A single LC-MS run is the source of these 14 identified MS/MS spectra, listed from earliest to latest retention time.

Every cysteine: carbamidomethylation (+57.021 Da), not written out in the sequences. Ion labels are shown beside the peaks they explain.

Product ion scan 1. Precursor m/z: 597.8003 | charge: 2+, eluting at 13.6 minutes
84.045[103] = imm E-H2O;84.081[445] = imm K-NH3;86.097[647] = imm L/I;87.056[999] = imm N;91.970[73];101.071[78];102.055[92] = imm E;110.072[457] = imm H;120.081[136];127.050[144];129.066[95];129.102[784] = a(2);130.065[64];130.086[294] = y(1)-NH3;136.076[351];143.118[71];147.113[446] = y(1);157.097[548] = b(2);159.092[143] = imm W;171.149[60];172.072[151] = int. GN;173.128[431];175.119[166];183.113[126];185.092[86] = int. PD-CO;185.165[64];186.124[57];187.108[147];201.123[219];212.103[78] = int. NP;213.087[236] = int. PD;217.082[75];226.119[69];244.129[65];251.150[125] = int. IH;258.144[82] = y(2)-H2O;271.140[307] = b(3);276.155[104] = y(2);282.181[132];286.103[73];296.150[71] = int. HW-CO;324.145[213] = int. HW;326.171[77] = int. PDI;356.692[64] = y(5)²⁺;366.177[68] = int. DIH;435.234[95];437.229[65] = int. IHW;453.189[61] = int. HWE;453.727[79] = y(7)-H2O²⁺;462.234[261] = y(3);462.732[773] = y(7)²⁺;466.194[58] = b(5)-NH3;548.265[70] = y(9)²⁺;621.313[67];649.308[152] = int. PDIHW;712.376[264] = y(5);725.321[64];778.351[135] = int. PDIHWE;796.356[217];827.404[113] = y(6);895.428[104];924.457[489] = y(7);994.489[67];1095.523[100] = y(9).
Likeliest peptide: VGNPDIHWEK
Certainty: 99%
Molecular formula: C54H79N15O16 | Calculated mass: 1193.5829 Da | Bond coverage: 8 of 9 | Neutral mass: 1193.586 Da

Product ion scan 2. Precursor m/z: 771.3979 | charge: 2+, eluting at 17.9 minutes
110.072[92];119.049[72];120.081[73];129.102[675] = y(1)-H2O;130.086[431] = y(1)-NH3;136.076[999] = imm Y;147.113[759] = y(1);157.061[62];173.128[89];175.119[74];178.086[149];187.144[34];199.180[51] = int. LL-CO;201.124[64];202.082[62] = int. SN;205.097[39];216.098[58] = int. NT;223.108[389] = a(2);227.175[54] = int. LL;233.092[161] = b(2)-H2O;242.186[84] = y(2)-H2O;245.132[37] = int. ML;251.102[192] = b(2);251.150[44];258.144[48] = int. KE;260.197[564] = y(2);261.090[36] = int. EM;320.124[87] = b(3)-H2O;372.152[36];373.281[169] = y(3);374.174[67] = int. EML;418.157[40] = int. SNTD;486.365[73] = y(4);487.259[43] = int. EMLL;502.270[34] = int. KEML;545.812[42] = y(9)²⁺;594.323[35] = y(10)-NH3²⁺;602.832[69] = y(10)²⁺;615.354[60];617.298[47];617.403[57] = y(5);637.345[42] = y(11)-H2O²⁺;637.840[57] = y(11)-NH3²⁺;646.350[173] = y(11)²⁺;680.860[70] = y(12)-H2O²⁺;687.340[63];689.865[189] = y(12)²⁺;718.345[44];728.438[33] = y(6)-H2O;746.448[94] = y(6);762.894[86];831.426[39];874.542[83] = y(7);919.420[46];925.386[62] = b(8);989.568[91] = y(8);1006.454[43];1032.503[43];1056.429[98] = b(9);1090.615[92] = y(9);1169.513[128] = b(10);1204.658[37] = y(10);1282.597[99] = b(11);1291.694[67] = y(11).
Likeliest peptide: YSSNTDKEMLLLK
Certainty: 99%
Molecular formula: C67H112N16O23S | Calculated mass: 1540.7807 Da | Bond coverage: 12 of 12 | Neutral mass: 1540.781 Da

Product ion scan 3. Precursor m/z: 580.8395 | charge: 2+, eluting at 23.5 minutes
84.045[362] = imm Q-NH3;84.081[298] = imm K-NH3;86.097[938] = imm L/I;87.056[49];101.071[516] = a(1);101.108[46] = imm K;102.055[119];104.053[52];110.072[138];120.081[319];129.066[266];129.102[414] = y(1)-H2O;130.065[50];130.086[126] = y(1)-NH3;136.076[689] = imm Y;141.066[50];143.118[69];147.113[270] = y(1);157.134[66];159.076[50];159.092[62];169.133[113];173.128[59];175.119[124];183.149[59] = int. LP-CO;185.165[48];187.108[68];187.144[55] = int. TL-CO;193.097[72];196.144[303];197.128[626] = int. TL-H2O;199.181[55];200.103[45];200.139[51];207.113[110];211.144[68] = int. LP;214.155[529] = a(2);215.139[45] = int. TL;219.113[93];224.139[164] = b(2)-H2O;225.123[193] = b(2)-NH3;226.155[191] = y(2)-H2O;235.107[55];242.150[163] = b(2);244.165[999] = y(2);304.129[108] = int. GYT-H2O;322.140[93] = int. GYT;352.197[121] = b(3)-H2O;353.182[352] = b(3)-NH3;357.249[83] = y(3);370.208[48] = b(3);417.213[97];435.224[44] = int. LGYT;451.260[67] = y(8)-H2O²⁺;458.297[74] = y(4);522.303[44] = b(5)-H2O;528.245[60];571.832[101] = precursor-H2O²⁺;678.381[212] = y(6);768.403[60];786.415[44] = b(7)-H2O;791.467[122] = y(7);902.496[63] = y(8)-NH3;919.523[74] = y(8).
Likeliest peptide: QIQLGYTLPK
Certainty: 99%
Molecular formula: C54H89N13O15 | Calculated mass: 1159.6601 Da | Bond coverage: 7 of 9 | Neutral mass: 1159.664 Da

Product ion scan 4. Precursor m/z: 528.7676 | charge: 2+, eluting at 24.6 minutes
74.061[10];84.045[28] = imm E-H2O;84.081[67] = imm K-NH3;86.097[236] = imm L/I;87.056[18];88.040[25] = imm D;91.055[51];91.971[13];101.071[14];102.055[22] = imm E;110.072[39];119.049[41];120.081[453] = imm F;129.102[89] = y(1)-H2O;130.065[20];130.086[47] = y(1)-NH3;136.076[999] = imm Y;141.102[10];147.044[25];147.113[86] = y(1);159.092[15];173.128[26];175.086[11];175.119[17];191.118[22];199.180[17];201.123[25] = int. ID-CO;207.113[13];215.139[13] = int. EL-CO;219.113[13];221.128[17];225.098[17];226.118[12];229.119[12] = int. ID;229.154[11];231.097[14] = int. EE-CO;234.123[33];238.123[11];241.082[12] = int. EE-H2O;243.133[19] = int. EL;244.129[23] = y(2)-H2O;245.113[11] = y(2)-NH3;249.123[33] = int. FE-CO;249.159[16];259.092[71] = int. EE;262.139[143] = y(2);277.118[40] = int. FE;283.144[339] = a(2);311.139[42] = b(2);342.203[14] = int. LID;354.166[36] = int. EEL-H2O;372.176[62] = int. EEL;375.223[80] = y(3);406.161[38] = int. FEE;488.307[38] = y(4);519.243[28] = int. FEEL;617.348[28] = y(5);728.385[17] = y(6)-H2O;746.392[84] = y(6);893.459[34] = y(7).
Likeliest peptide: YFEELIDK
Certainty: 99%
Molecular formula: C50H73N9O16 | Calculated mass: 1055.5175 Da | Bond coverage: 7 of 7 | Neutral mass: 1055.521 Da

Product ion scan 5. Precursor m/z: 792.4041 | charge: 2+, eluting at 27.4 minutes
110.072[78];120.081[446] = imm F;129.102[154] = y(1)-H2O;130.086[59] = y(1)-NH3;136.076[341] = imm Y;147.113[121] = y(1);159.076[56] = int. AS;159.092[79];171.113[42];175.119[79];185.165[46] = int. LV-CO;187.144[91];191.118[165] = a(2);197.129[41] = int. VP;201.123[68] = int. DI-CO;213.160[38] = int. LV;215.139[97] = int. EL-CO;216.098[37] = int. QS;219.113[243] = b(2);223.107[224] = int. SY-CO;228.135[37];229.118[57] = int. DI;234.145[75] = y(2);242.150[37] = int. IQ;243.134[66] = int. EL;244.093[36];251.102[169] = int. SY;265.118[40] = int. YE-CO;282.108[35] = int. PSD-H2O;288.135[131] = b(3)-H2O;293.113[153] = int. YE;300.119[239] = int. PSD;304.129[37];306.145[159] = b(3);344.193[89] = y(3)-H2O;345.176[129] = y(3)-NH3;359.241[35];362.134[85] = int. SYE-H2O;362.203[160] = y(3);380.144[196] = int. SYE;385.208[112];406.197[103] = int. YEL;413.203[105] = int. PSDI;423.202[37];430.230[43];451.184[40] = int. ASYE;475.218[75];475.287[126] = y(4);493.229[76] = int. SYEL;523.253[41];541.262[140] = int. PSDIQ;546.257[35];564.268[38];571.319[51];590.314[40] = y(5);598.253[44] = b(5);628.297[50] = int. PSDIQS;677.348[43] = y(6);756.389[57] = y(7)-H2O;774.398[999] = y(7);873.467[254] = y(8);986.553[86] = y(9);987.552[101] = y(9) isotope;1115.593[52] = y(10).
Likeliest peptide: FASYELVPSDIQSK
Certainty: 99%
Molecular formula: C72H110N16O24 | Calculated mass: 1582.7879 Da | Bond coverage: 12 of 13 | Neutral mass: 1582.794 Da

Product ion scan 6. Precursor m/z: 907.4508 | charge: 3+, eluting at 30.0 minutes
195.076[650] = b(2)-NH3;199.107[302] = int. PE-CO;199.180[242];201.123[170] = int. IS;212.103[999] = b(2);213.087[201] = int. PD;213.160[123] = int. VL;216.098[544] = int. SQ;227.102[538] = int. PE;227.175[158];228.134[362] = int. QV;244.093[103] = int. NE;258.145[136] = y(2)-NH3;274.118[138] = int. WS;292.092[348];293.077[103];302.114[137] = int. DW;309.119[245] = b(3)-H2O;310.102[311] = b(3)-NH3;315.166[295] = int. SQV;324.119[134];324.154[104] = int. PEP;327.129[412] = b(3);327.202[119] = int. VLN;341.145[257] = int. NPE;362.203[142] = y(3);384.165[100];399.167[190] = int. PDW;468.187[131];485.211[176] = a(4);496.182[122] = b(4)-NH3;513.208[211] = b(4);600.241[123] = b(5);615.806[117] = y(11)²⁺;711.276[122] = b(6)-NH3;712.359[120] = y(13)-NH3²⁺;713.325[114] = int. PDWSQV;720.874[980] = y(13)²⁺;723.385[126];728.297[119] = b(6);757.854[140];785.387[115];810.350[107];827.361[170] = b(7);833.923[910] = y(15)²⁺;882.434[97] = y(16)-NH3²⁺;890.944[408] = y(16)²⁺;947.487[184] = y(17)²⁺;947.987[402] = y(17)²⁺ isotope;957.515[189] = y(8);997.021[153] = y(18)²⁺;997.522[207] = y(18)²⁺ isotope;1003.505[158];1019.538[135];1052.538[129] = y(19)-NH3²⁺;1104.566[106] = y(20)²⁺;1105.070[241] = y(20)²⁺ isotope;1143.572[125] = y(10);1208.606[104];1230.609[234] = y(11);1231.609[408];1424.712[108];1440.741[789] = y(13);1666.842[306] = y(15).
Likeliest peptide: NPDWSQVLNPEPISGEVRPNESQK
Certainty: 99%
Molecular formula: C117H182N34O41 | Calculated mass: 2719.3202 Da | Bond coverage: 13 of 23 | Neutral mass: 2719.331 Da

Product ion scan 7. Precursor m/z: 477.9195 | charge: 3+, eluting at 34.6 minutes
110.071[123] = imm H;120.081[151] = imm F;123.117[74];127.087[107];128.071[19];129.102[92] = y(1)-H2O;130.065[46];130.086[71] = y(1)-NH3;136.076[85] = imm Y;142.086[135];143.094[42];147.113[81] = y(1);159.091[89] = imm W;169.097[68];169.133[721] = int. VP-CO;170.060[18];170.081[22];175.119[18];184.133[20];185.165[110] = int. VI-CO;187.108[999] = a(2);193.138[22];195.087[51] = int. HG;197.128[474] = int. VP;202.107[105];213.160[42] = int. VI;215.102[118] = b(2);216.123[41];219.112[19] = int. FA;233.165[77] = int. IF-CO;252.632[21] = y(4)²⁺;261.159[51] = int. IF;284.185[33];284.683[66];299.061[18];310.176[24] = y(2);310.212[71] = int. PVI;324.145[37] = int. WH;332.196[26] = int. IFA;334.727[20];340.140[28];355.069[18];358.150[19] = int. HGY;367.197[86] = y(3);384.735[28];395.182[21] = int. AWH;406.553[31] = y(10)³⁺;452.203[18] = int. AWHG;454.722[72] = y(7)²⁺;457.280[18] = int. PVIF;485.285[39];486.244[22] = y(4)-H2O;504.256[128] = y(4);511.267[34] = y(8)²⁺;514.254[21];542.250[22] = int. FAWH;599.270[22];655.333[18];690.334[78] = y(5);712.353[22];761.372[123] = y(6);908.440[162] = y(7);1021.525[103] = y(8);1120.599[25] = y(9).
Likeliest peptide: DVPVIFAWHGYK
Certainty: 99%
Molecular formula: C71H98N16O16 | Calculated mass: 1430.7347 Da | Bond coverage: 10 of 11 | Neutral mass: 1430.737 Da

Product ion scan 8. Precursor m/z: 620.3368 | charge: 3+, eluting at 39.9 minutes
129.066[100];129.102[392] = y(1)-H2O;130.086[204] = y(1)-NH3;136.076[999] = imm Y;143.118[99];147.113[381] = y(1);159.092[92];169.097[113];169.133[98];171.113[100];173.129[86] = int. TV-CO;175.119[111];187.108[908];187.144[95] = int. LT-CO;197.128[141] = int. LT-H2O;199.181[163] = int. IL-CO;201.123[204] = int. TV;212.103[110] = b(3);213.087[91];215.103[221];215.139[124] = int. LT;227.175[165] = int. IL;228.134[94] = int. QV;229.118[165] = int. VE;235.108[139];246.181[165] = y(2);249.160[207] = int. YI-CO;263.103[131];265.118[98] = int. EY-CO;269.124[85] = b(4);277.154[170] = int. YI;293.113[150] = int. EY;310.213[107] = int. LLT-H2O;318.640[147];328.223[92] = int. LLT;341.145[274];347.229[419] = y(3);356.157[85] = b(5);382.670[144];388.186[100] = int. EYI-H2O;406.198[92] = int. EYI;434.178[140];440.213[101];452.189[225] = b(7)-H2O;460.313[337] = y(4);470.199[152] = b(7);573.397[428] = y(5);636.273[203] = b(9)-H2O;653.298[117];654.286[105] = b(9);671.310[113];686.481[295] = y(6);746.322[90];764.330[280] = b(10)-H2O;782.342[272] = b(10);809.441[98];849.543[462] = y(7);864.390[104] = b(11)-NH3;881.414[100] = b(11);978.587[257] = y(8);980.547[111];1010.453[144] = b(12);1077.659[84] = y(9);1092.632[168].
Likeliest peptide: GPGGSGGPSQVEYILLTVK
Certainty: 99%
Molecular formula: C83H135N21O27 | Calculated mass: 1857.9836 Da | Bond coverage: 14 of 18 | Neutral mass: 1857.989 Da

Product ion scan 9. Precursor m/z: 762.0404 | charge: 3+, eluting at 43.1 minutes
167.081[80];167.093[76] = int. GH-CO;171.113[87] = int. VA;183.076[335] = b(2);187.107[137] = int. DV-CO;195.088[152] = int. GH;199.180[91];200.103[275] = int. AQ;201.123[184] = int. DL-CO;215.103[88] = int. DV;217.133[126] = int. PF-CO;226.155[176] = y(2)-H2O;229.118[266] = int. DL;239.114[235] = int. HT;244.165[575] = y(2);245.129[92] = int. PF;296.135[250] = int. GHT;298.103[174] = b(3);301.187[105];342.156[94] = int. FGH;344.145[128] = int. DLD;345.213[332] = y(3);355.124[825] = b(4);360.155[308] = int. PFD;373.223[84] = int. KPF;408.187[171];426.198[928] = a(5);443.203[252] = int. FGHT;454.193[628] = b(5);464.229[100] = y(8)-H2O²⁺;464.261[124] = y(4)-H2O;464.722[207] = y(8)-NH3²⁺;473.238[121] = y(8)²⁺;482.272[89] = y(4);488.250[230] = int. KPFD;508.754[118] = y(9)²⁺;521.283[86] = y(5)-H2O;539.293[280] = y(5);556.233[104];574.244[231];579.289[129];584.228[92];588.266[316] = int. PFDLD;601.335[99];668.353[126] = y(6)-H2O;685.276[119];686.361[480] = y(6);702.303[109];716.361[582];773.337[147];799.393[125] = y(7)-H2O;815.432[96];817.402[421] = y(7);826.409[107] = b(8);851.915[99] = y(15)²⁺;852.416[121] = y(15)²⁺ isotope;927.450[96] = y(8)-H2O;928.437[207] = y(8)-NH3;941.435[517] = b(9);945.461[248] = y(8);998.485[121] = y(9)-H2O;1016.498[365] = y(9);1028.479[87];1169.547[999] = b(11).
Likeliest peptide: [-17.0265]-QADGVKPFDLDVAQMFGHTPK
Certainty: 99%
Molecular formula: C103H154N26O31S | Calculated mass: 2283.0994 Da | Bond coverage: 16 of 20 | Neutral mass: 2283.099 Da

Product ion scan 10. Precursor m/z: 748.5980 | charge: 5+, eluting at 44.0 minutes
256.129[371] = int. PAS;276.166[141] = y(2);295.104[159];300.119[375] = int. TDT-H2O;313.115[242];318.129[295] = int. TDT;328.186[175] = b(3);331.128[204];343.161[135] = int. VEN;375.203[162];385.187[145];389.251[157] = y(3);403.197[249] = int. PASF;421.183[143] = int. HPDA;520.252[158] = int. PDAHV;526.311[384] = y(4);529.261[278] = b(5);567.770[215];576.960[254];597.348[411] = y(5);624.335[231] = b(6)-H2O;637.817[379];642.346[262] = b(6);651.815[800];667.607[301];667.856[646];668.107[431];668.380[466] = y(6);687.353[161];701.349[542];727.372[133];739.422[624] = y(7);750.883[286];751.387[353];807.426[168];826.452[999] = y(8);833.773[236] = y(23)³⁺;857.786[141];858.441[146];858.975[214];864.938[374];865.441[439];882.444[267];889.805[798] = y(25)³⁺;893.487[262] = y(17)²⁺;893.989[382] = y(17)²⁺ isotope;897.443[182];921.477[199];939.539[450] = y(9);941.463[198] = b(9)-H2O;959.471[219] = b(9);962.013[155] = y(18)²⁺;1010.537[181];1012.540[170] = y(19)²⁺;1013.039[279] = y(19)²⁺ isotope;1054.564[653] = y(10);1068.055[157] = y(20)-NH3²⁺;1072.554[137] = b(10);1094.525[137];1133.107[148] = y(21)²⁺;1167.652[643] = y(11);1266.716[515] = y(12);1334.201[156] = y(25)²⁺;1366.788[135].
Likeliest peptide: VVENSITDTLPASFLQTHPDAHVVLDLSAAAHLTR
Certainty: 99%
Molecular formula: C165H264N46O53 | Calculated mass: 3737.9377 Da | Bond coverage: 21 of 34 | Neutral mass: 3737.954 Da

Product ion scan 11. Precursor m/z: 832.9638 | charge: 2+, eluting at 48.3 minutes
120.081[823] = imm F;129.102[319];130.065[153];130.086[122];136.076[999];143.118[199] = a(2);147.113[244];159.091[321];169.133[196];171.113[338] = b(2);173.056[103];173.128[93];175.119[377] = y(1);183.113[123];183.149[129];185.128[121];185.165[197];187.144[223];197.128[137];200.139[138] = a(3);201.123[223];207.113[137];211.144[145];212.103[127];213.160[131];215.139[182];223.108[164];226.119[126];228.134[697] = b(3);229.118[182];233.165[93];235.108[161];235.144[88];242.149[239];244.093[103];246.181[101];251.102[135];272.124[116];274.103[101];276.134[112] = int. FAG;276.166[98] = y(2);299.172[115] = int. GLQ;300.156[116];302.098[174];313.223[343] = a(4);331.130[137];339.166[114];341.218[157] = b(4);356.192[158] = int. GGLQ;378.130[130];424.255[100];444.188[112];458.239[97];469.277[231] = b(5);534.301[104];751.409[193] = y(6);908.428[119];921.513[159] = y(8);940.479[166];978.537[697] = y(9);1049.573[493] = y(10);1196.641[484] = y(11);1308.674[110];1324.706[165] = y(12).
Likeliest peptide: IGGLQFAGGLFTNLTR
Certainty: 99%
Molecular formula: C76H121N21O21 | Calculated mass: 1663.9046 Da | Bond coverage: 10 of 15 | Neutral mass: 1663.913 Da

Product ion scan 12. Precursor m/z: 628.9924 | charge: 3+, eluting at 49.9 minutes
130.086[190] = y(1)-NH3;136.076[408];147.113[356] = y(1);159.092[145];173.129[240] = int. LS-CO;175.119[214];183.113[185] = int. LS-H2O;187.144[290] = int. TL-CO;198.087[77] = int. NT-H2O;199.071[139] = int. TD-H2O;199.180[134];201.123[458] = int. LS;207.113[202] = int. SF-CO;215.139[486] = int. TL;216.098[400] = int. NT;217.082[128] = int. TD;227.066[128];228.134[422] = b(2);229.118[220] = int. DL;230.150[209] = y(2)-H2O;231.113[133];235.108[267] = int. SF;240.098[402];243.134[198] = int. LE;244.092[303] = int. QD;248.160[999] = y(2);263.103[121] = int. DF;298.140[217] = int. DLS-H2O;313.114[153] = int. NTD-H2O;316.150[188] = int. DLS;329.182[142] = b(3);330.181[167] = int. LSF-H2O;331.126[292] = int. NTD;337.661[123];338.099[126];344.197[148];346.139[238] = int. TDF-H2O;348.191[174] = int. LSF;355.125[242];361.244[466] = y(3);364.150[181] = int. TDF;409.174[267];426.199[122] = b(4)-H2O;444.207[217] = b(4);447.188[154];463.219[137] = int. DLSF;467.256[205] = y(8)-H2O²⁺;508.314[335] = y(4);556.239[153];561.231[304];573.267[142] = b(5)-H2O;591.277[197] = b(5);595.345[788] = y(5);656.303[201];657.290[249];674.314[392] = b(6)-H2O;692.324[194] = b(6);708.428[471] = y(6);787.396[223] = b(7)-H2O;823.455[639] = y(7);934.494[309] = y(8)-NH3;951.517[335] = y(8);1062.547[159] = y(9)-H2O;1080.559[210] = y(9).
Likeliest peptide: INTDFTLEQDLSFITK
Certainty: 99%
Molecular formula: C85H133N19O29 | Calculated mass: 1883.9517 Da | Bond coverage: 14 of 15 | Neutral mass: 1883.955 Da

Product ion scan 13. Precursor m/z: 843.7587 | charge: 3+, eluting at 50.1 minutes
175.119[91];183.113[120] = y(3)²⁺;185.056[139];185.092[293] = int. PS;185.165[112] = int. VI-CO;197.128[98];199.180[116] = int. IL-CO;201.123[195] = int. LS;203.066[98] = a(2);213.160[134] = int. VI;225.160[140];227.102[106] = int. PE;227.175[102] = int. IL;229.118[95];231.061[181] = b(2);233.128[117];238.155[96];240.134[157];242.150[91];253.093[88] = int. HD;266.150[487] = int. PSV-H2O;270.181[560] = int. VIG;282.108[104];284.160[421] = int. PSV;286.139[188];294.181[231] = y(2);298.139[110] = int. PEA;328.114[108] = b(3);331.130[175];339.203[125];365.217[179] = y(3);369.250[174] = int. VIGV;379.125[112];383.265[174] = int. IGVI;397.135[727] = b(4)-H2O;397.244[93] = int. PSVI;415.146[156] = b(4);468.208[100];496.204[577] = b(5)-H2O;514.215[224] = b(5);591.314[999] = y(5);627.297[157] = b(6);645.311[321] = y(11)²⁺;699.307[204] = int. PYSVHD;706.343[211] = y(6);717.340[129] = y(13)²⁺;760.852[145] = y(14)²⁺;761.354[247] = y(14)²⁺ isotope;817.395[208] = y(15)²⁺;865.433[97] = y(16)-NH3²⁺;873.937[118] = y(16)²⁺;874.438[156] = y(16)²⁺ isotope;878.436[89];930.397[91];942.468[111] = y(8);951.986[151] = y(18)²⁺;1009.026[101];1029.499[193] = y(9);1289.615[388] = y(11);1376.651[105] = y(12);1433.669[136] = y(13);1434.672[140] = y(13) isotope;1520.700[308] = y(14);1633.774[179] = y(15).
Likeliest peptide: DDPSVIGVILSGSPYSVHDPEAFK
Certainty: 99%
Molecular formula: C114H173N27O38 | Calculated mass: 2528.2435 Da | Bond coverage: 17 of 23 | Neutral mass: 2528.254 Da

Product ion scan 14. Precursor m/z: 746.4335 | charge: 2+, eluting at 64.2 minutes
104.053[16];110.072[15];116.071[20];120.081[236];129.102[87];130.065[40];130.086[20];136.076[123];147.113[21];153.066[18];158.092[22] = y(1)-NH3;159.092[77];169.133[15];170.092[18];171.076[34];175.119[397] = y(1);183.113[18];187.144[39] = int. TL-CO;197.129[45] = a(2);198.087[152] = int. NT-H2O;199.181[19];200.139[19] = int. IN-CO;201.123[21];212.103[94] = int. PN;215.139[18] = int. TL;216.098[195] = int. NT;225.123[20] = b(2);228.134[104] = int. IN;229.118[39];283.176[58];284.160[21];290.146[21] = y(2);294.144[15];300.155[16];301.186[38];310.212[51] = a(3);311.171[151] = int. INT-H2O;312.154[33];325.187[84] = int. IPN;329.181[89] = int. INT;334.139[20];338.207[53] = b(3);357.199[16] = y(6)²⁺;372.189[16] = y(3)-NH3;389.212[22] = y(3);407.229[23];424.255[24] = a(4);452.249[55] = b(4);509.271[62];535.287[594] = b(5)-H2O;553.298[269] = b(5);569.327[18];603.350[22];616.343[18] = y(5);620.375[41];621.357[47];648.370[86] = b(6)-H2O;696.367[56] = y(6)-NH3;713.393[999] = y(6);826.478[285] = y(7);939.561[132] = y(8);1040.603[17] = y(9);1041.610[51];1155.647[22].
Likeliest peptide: [-17.0265]-QLINTLIPNIVDR
Certainty: 99%
Molecular formula: C67H114N18O20 | Calculated mass: 1490.8457 Da | Bond coverage: 10 of 12 | Neutral mass: 1490.852 Da

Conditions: Proteins were digested with trypsin. Spectra from Q Exactive, fragmentation method HCD.